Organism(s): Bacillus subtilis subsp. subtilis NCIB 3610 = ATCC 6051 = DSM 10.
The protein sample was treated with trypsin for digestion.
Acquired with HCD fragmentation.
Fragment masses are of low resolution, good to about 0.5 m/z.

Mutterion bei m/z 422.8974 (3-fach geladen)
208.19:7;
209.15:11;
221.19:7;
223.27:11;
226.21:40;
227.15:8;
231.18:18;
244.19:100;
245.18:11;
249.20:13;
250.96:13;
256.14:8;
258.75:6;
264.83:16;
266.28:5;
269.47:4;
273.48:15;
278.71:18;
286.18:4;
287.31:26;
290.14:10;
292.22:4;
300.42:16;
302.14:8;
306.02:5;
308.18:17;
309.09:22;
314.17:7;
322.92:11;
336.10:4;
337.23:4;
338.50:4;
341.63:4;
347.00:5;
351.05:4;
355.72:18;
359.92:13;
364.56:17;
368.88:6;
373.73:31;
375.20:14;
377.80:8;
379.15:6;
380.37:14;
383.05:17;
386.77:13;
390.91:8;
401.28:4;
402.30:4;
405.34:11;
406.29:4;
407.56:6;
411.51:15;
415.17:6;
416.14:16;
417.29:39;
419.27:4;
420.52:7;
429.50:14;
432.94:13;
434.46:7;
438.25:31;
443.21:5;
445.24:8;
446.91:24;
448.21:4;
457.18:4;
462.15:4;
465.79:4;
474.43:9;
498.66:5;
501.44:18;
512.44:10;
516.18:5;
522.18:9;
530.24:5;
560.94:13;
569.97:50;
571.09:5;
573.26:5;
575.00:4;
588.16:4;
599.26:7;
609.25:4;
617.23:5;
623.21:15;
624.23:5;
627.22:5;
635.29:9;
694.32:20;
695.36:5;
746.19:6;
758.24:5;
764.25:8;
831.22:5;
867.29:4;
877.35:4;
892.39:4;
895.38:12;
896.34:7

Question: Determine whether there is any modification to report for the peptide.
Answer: Modifications to report: none.

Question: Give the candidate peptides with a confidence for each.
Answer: KHGLHATFMPK
Estimated probability: 0.99
Also possible: none close

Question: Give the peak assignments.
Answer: 244.19 is y2; 375.20 is y3; 522.18 is y4; 623.21 is y5; 694.32 is y6; 416.14 is y7^2+; 501.44 is y9^2+; 569.97 is y10^2+; 380.37 is y10^3+; 266.28 is b2; 573.26 is b5; 287.31 is b5^2+; 892.39 is b8; 446.91 is b8^2+; 512.44 is b9^2+; 226.21 is y2-H2O; 249.20 is b2-NH3 or b7^3+; 322.92 is b6^2+ or b3; 560.94 is b10^2+ or y10-H2O^2+; 417.29 is precursor-H2O^3+; 624.23 is y5 isotope; 695.36 is y6 isotope

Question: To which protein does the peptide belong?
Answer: Glutamine synthetase (glnA, P12425), residues 224 to 234.

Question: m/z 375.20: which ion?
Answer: At m/z 375.20 the ion is y3, which denotes the last 3 residues (MPK), charge 1+.